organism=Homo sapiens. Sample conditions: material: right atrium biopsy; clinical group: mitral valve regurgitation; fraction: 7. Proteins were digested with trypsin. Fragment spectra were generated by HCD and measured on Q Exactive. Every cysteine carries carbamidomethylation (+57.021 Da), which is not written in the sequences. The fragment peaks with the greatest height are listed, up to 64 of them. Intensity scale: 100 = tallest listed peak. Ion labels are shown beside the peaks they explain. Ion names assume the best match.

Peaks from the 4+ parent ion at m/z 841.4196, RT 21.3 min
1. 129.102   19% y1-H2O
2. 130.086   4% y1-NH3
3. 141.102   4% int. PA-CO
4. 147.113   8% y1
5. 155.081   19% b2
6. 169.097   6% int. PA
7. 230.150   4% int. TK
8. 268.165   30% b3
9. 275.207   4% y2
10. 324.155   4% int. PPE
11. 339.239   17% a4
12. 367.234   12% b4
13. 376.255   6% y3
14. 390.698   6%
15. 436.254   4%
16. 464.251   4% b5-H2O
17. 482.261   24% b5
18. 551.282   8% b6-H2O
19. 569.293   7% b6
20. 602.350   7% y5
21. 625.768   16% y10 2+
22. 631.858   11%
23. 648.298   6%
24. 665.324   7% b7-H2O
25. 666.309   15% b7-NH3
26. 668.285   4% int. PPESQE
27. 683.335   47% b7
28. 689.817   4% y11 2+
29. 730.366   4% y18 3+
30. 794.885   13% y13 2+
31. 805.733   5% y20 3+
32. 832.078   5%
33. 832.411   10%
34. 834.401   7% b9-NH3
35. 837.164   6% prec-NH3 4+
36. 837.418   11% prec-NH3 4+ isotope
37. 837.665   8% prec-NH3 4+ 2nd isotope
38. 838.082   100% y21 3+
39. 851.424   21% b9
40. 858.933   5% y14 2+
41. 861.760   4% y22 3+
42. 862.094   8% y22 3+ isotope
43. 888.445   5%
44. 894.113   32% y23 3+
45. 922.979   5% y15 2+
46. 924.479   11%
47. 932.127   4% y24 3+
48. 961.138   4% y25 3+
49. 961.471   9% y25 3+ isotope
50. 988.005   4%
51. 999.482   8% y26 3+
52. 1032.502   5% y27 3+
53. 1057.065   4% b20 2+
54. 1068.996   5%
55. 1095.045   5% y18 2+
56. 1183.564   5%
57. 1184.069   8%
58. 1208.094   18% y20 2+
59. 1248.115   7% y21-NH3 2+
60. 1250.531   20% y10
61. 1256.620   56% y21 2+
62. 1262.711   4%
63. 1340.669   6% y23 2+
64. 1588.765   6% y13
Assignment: PGLVDSNPAPPESQEKKPLKPCCACPETKK - very high
Mods: only the fixed ones
Elemental formula: C143H236N40O47S3
Precursor error: +0.7 ppm
Explained intensity: 89%
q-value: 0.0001
From protein: Cytochrome c oxidase copper chaperone (COX17, Q14061)
Location: 2-31
Species: Homo sapiens
Observed mass: 3361.649 Da
Order not fixed by the main ion series: P1-G2, P11-E12, S13-E15, P18-L19, P21-C25, P26-E27